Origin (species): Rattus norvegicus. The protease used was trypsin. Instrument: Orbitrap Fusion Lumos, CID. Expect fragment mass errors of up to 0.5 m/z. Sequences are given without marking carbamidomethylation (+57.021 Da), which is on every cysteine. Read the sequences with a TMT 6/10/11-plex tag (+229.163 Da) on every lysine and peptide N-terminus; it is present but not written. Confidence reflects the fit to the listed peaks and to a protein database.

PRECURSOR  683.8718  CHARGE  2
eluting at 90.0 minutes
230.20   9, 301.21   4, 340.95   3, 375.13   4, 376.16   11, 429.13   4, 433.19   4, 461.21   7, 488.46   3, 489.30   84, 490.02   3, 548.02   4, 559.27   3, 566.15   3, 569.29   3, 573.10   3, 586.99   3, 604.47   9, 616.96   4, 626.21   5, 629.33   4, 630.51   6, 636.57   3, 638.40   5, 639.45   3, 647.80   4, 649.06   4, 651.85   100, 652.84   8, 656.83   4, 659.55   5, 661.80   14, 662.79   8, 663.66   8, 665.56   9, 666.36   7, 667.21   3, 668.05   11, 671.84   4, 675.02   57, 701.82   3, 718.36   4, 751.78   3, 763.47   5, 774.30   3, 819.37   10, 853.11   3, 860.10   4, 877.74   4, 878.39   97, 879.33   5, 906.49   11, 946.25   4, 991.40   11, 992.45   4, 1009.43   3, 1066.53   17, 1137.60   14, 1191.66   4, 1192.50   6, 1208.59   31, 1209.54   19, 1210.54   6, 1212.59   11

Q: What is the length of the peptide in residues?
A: A total of 8 residues.

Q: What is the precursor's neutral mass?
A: 1365.729 Da, found by subtracting 1.00728 from the m/z and multiplying the difference by 2.

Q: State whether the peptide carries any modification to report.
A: Nope.

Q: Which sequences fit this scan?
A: ACSTNDLK
Probability: 99%

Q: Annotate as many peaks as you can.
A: [(376.16, "y1 +K"), (489.30, "y2 +L"), (604.47, "y3 +D"), (718.36, "y4 +N"), (819.37, "y5 +T"), (906.49, "y6 +S"), (1066.53, "y7 +C"), (301.21, "b1 +A"), (461.21, "b2 +C"), (763.47, "b5 +STN"), (878.39, "b6 +D"), (991.40, "b7 +L"), (433.19, "a2"), (675.02, "prec-H2O^2"), (879.33, "b6 13C"), (992.45, "b7 13C")]

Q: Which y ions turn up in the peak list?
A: y1, y2, y3, y4, y5, y6 and y7.

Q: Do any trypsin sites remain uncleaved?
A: Missed sites: 0.

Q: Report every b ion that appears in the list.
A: b1, b2, b5, b6 and b7.

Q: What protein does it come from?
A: Poly [ADP-ribose] polymerase 1 (Parp1, P27008), residues 256 to 263.